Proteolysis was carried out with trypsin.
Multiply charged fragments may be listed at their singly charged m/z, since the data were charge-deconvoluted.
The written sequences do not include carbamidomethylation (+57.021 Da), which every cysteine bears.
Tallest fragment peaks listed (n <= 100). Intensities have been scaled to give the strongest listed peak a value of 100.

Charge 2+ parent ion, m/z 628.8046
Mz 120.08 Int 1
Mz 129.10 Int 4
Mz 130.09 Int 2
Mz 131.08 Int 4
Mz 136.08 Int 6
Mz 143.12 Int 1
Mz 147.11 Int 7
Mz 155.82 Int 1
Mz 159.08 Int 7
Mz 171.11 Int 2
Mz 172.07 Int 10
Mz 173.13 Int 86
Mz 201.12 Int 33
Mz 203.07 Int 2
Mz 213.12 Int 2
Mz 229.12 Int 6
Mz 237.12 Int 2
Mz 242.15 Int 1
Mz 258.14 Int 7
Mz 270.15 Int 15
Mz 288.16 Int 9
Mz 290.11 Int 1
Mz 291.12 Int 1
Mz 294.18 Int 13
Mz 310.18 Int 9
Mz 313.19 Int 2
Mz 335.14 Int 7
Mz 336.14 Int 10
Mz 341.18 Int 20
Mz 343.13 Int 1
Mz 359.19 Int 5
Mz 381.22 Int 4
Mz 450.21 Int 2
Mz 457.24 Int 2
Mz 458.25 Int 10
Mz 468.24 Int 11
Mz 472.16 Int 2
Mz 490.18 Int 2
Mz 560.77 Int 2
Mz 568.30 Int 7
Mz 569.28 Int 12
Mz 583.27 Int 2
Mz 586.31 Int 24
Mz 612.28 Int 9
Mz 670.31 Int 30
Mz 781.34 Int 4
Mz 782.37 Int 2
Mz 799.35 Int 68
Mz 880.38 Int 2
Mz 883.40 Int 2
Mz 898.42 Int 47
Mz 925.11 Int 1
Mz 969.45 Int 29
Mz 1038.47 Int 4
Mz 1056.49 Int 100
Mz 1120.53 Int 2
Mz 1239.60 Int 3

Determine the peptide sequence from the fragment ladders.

At charge 2+, a precursor m/z of 628.8046 gives a neutral mass of 1255.595 Da.

y-ion series, C-terminus onward, starting at 19.018 (water plus a proton):
y1 147.11: +128.09 = K
y2 310.18: +163.07 = Y
y3 381.22: +71.04 = A
y4 468.24: +87.02 = S
y5 583.27: +115.03 = D
y6 670.31: +87.04 = S
y7 799.35: +129.04 = E
y8 898.42: +99.07 = V
y9 969.45: +71.03 = A
y10 1056.49: +87.04 = S
From the last y ion to the intact peptide (MH+): 200.11 = a gap that may be L/I + S, or T + V (this step gives no order)

b ladder, read from the N-terminal end, beginning with a proton (1.007):
b2 201.12: +200.11 = a gap that may be L/I + S, or T + V (this step gives no order)
b3 288.16: +87.04 = S
b4 359.19: +71.03 = A

So far the sequence reads [gap 200.11]SAVESDSAYK, with masses in place of the unread parts.

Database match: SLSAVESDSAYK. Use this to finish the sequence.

The gap of 200.11 is SL, calculated 200.116.
Its calculated mass is 1255.593 Da, and the precursor gives 1255.595.

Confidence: 99%
Fragment matches: y1-H2O+ 129.10, y1-NH3+ 130.09, internal-SA-CO 131.08, immonium Y 136.08, internal-AV-CO 143.12, y1+ 147.11, internal-SA 159.08, internal-AV 171.11, a2+ 173.13, b2+ 201.12, internal-SD 203.07, internal-VE 229.12, internal-SAV 258.14, b3-H2O+ 270.15, b3+ 288.16, y2+ 310.18, b4-H2O+ 341.18, b4+ 359.19, y3+ 381.22, y4+ 468.24, y5+ 583.27, y6+ 670.31, y7-H2O+ 781.34, y7+ 799.35, y8+ 898.42, y9+ 969.45, y10-H2O+ 1038.47, y10+ 1056.49